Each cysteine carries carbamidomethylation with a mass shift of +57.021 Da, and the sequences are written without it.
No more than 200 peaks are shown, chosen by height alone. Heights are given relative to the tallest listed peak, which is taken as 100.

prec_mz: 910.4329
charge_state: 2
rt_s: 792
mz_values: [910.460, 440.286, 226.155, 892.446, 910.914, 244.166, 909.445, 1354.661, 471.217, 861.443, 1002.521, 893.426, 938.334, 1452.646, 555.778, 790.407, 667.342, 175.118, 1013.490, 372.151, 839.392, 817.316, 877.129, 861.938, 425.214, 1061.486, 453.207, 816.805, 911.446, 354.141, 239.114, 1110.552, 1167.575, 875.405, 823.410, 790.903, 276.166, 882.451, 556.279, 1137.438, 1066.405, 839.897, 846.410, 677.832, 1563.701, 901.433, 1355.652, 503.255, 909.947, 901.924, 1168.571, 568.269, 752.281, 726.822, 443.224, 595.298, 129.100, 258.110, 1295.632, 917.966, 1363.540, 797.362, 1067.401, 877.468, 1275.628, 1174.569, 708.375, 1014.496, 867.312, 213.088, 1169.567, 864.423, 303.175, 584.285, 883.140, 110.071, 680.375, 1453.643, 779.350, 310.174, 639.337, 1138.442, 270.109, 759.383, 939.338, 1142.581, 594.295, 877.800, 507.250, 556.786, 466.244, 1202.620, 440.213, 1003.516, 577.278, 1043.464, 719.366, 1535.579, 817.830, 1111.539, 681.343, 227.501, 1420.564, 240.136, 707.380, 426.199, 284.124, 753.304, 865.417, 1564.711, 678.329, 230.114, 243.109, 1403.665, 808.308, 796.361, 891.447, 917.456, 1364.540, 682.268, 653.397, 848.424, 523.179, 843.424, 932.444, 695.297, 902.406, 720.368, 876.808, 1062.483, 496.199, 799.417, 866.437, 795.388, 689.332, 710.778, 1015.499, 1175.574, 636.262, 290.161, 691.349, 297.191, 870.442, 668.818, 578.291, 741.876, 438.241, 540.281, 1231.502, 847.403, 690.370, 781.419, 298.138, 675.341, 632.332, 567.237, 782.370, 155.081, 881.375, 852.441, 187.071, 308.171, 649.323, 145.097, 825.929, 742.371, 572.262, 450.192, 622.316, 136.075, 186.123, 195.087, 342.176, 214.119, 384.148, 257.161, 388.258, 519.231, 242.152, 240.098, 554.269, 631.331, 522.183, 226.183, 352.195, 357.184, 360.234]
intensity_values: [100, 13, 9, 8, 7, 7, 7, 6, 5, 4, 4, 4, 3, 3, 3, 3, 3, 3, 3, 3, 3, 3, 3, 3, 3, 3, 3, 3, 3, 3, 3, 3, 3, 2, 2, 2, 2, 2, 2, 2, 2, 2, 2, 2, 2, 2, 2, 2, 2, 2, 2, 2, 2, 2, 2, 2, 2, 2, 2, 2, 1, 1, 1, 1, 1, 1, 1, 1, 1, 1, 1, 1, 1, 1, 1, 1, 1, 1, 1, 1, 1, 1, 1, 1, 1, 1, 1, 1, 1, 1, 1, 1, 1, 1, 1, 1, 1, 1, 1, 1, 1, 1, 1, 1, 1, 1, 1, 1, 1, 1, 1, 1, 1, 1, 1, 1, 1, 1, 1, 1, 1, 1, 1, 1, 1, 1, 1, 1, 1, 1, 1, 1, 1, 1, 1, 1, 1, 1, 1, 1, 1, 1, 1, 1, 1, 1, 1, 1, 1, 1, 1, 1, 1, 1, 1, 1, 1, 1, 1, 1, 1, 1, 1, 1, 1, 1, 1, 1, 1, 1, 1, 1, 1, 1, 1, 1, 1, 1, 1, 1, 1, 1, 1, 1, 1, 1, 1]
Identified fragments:
y1+: 175.118
b2-NH3+: 240.136
b2+: 257.161
y2+: 303.175
y4+: 503.255
y6+: 689.332
b6+: 759.383
y8+: 875.405
prec-H2O++: 901.433
y9+: 932.444
y10-H2O+: 1043.464
y10+: 1061.486
y10+ isotope: 1062.483
y11+: 1174.569
y11+ isotope: 1175.574
y12+: 1275.628
y13+: 1403.665
y14+: 1563.701
y14+ isotope: 1564.711
Interpretation: KQCQTLQ(deam)GSVADAEQR (strong)
Modified residues: deamidation on Q7
Chemical formula: C72H122N24O29S
Precursor error: -1.0 ppm
Matched intensity: 7%
Protein match: KRT4 protein (KRT4, A4IFP2)
Neutral mass: 1818.851 Da
Order taken from the database: K1-Q2, S9-V10, A11-D12, A13-E14

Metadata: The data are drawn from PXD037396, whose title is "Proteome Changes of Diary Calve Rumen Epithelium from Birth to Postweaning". Biological source: Bos taurus. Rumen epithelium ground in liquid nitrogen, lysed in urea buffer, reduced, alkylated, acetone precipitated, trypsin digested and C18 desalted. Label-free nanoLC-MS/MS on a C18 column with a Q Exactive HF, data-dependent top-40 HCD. The sample: strain: Holstein; material: rumen epithelium. Cleaved with trypsin. Instrument and fragmentation method: Q Exactive HF, HCD.